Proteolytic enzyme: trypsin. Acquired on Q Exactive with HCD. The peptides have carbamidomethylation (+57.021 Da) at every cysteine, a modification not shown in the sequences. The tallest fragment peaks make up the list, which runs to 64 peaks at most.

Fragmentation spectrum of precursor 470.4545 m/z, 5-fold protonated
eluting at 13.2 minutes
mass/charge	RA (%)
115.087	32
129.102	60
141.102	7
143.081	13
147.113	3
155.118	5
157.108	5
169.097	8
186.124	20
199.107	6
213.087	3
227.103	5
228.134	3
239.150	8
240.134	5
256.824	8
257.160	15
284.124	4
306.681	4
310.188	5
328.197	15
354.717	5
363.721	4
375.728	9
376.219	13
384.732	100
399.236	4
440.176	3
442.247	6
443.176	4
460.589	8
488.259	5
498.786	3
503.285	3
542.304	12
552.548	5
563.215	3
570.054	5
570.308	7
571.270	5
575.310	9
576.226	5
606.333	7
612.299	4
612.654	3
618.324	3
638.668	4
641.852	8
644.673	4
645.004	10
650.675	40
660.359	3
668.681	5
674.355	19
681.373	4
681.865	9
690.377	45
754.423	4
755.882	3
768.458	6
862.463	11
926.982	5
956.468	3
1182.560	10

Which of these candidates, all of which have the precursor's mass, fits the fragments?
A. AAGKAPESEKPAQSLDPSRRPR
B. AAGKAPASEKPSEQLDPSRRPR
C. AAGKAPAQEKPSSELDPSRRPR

Final answer: A, AAGKAPESEKPAQSLDPSRRPR. The matched b and y ions number 21 for A, 12 for B and 12 for C.

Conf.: 99%
Matched peaks:
y(6)^2	384.732
y(12)^2	690.377
y(17)^3	650.675
a(2)	115.087
int GK	186.124
y(18)^3	674.355
b(4)	328.197
int AGK	257.160
b(2)	143.081
y(6)-NH3^2	376.219
y(9)^2	542.304
y(15)^2	862.463
y(15)^3	575.310
y(6)-H2O^2	375.728
y(12)-NH3^2	681.865
y(12)^3	460.589
int AP	169.097
y(11)^2	641.852
y(6)^3	256.824
int AP-CO	141.102
y(10)^2	606.333
y(6)	768.458
int PE-CO	199.107
y(7)^2	442.247
int PE	227.103
b(6)-NH3^2	240.134
int PESEK	571.270
b(4)-H2O	310.188
y(16)^2	926.982
y(1)-H2O	157.108
y(12)-H2O^2	681.373
int PESE	443.176
int PAQSLD	612.299
y(13)^2	754.423
b(5)	399.236
int DP	213.087
y(8)^2	498.786
y(16)^3	618.324
y(13)^3	503.285